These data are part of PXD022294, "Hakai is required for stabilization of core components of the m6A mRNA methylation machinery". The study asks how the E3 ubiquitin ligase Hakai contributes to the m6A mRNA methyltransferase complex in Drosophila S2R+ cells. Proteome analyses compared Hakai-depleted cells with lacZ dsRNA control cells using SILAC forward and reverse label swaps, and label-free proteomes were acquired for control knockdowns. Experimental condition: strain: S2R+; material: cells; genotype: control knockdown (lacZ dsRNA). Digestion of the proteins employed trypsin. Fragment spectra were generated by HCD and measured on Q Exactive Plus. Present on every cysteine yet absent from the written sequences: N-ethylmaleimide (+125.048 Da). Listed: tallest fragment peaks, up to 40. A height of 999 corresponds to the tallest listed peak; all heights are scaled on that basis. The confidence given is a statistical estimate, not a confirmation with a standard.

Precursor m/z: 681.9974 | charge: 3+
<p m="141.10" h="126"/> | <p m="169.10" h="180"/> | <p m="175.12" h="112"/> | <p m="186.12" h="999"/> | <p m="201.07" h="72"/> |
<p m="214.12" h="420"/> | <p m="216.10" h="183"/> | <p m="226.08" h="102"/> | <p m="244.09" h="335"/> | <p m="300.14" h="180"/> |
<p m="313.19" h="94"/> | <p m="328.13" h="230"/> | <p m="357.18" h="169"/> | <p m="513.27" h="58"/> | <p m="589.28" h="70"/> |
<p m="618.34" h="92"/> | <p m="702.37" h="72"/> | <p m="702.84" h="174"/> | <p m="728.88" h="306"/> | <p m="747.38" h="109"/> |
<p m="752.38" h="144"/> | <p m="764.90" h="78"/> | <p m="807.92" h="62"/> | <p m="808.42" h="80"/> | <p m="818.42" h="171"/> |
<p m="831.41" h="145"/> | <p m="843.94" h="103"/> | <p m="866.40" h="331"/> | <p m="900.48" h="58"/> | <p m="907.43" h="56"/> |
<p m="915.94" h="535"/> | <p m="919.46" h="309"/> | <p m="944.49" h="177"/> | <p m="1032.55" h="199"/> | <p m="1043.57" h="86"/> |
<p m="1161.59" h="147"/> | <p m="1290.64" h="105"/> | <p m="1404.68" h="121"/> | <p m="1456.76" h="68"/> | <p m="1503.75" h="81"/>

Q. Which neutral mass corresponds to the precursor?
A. Applying (m/z − 1.00728) × 3 yields 2042.970 Da.

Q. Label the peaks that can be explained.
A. {"186.12": "a2", "915.94": "y14++", "214.12": "b2", "866.40": "y13++", "919.46": "y7", "328.13": "int VC", "1032.55": "y8", "300.14": "int VC-CO", "702.84": "y11++", "818.42": "y6", "1161.59": "y9", "752.38": "y12++", "1404.68": "y11", "175.12": "y1", "747.38": "y5", "1290.64": "y10", "313.19": "b3", "618.34": "y4", "1503.75": "y12", "907.43": "y14-NH3++"}

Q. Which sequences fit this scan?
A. NVVCVNEELTAEEWKR (0.99)
Another precursor seems to contribute: NELASAPTSQVIELYNHR (3+), giving b2 244.09, b3 357.18, y4 589.28, y5 702.37, y6 831.41, y7 944.49, y8 1043.57, y12 1456.76